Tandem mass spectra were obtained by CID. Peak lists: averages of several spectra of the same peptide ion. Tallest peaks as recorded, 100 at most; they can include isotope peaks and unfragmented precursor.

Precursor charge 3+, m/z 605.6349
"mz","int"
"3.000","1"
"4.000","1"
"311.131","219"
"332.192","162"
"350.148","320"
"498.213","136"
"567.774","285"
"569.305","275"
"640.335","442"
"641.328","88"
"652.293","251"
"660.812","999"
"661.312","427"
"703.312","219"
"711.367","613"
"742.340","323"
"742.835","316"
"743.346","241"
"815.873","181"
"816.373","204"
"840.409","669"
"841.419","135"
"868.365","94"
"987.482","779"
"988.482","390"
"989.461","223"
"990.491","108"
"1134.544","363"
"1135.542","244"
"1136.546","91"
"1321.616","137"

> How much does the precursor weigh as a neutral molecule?
A neutral mass of 1813.883 Da follows from (m/z − 1.00728) × 3.

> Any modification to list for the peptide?
No reportable modification.

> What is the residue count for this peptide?
It contains 15 residues.

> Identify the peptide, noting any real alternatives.
ALFYWFFEAAHDVAK
Est. probability: 0.99

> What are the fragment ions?
311.131 (internal FY) | 332.192 (b3) | 350.148 (internal YW) | 567.774 (y10^2) | 569.305 (y5) | 640.335 (y6) | 641.328 (y6 iso1) | 652.293 (y11-NH3^2) | 660.812 (y11^2) | 661.312 (y11^2 iso1) | 711.367 (y7) | 742.340 (y12^2) | 742.835 (y12^2 iso1) | 743.346 (y12^2 iso2) | 815.873 (y13^2) | 816.373 (y13^2 iso1) | 840.409 (y8) | 841.419 (y8 iso1) | 987.482 (y9) | 988.482 (y9 iso1) | 1134.544 (y10) | 1135.542 (y10 iso1) | 1136.546 (y10 iso2)

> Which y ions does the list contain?
y5, y6, y7, y8, y9, y10, y11, y12 and y13.